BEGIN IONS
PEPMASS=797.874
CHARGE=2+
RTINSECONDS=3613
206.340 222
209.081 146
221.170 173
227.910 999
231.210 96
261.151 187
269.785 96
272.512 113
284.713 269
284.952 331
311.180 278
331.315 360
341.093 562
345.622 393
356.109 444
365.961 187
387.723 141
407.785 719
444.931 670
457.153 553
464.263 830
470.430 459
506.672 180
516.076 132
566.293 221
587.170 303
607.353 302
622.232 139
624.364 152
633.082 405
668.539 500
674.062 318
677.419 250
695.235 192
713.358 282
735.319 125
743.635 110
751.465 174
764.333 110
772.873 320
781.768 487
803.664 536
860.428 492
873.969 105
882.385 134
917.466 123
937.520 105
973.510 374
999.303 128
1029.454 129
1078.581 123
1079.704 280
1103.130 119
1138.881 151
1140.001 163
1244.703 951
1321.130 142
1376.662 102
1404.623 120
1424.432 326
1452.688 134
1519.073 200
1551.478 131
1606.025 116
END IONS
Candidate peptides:
1) YEN[+0.9840]DVLFFIYN[+0.9840]R, probability 50%
2) something unlisted, probability 50%
What each peak is: y4 at 566.293 | y5 at 713.358 | y6 at 860.428 | y7 at 973.510 | b5 at 622.232 | b6 at 735.319 | b7 at 882.385 | b8 at 1029.454

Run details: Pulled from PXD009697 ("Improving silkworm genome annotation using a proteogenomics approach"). The sample originates from Bombyx mori. Proteolysis was carried out with trypsin. Acquired on LTQ Orbitrap.